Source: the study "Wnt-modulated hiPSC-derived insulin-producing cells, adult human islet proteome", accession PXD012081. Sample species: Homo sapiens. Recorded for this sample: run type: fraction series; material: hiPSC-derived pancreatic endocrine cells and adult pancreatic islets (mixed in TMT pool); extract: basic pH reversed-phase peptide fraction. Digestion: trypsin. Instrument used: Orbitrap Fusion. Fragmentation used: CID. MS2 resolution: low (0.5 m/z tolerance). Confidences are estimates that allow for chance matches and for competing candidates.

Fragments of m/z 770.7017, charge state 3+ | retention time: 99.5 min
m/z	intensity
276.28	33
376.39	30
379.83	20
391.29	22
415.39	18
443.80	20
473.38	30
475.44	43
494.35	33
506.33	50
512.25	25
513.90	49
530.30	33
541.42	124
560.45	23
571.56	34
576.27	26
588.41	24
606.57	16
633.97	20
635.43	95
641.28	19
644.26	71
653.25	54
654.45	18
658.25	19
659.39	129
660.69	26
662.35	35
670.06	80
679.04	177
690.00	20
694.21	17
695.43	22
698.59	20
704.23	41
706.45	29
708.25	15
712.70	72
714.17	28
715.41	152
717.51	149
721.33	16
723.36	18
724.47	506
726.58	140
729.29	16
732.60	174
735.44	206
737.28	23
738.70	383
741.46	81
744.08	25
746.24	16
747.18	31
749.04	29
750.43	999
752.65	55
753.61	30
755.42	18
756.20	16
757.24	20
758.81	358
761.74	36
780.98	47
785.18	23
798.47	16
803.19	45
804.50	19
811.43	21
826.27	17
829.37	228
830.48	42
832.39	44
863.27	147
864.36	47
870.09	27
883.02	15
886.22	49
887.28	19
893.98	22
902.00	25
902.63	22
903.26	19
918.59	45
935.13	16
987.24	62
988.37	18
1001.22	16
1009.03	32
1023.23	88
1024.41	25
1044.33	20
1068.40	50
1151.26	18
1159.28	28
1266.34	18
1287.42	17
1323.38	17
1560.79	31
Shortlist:
1) [+229.1629]-NSEVVAGTGDQC[+57.0215]LPFDDTR | 99%
Formula: C93[13C]4H153N26[15N]O36S | Bonds covered: 13 of 18 | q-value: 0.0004 | Protein: Teneurin-4 (TENM4, Q6N022) | Taxon: Homo sapiens | Order not fixed by the main ion series: N1-E3, V5-G7, T18-R19
Peak labels: 276.28 (y2); 391.29 (y3); 506.33 (y4); 512.25 (y8^2); 560.45 (b3); 576.27 (y9^2); 633.97 (y10^2); 635.43 (b11-18^2 or y5-18); 644.26 (b11^2); 653.25 (y5); 654.45 (y5 iso1); 659.39 (b4); 662.35 (y11^2); 712.70 (y12^2); 715.41 (b12-18^2); 724.47 (b12^2); 741.46 (y13^2 or b5-17); 750.43 (y6); 780.98 (b13^2); 811.43 (b6-18); 829.37 (b6 or b14^2); 863.27 (y7); 864.36 (y7 iso1); 1023.23 (y8); 1024.41 (y8 iso1); 1560.79 (b13)